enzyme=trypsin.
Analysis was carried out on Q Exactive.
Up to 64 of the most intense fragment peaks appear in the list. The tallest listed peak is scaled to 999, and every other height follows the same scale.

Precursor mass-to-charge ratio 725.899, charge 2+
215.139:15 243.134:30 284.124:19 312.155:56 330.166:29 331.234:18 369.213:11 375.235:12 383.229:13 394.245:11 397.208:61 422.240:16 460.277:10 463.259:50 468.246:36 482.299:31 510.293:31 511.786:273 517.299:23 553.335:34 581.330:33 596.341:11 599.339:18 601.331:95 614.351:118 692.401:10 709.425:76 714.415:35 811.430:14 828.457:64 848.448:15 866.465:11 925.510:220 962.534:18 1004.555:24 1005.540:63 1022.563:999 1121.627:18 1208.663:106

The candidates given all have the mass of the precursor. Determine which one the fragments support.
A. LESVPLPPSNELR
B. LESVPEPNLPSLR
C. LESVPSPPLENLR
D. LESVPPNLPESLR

D
Matched ions (b and y): 8 for A, 9 for B, 8 for C and 12 for D.

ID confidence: almost certain, 99%
Annotated peaks:
- 215.139: a2+
- 243.134: b2+
- 312.155: b3-H2O+
- 330.166: b3+
- 375.235: y3+
- 422.240: int PPNL
- 463.259: y8++
- 511.786: y9++
- 601.331: y5+
- 714.415: y6+
- 811.430: y7-NH3+
- 828.457: y7+
- 925.510: y8+
- 1004.555: y9-H2O+
- 1005.540: y9-NH3+
- 1022.563: y9+
- 1121.627: y10+
- 1208.663: y11+